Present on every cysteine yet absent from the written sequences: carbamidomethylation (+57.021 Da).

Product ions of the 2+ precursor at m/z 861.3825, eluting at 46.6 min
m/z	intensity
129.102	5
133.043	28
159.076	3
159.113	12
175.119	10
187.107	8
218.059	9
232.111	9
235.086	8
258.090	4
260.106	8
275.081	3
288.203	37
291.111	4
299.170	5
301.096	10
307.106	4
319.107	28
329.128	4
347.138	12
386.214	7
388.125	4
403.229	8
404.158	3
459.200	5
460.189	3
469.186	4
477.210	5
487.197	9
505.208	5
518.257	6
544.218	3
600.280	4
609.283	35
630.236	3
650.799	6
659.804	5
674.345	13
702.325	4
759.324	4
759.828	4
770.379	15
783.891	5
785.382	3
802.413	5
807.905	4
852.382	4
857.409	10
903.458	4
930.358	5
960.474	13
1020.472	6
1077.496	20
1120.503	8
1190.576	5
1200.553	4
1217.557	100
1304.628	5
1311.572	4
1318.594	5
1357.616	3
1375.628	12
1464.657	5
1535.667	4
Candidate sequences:
1) SVCGTPCGTQGVDDLR, 99%
Elemental formula: C67H112N22O27S2
Calculated monoisotopic mass: 1720.7509 Da
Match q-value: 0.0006
Protein match: Uncharacterized protein (GL50803_0010808, A8BAZ8)
Position in protein: 33-48
Species: Giardia intestinalis
Order not fixed by the main ion series: S1-V2, G11-V12
Ion assignments: y1+ = 175.119; y2+ = 288.203; y3+ = 403.229; y4+ = 518.257; y6+ = 674.345; y7+ = 802.413; y8+ = 903.458; y9+ = 960.474; y10+ = 1120.503; y11+ = 1217.557; y11++ = 609.283; y12+ = 1318.594; y12++ = 659.804; y13+ = 1375.628; y14+ = 1535.667; b2+ = 187.107; b3+ = 347.138; b4+ = 404.158; b5+ = 505.208; y7-NH3+ = 785.382; y11-H2O++ = 600.280; y12-H2O++ = 650.799; y13-H2O+ = 1357.616; y14-H2O++ = 759.324; b3-H2O+ = 329.128; b5-H2O+ = 487.197; a2+ = 159.113; a5+ = 477.210; prec-H2O++ = 852.382; internal GT = 159.076; internal CG = 218.059; internal VC-CO = 232.111; internal PC = 258.090; internal VC = 260.106; internal CGT-H2O = 301.096; internal CGT = 319.107; internal PCGTQ = 544.218; Imm-C(cam) = 133.043; y14-H2O++ iso1 = 759.828

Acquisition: The sample derives from Giardia lamblia ATCC 50803. Sample conditions: material: trophozoite cells; medium: TYI-S-33; strain: WB-C6; genotype: parental, metronidazole sensitive. Cleaved with trypsin. For these measurements the instrument was Q Exactive Plus and fragmentation was done by HCD.